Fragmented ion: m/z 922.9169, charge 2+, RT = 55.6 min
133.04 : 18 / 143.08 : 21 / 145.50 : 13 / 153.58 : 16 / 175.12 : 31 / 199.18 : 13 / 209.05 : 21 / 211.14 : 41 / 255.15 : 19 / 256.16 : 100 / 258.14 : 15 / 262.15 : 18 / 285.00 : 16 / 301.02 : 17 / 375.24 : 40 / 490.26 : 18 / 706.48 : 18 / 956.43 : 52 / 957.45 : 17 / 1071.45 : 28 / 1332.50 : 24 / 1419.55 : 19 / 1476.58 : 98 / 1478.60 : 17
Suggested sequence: AALIGSC(+57.02)TN(+0.98)SSYEDISR
Confidence: 0.99
Precursor error: -3.6 ppm; Explained intensity: 66%; Backbone bonds with an ion: 10 of 16; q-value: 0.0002; Precursor neutral mass: 1843.819 Da
Identified fragments: 175.12 -> y1, 262.15 -> y2, 375.24 -> y3, 490.26 -> y4, 956.43 -> y8, 1071.45 -> y9, 1419.55 -> y12, 1476.58 -> y13, 143.08 -> b2, 256.16 -> b3, 258.14 -> internal-IGS, 133.04 -> immonium C(cam)

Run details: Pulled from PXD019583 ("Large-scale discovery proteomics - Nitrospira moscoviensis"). The sample was taken from Nitrospira moscoviensis. Experimental condition: run type: fraction series; strain: M-1; genome: NZ_CP011801.1; material: cells; medium: NOB mineral salts medium with nitrite; setting: membrane bioreactor, steady state; extract: soluble protein fraction, high pH reversed-phase fractionated; fraction: high pH fraction 3. Digest: trypsin. The instrument in this experiment was Q Exactive.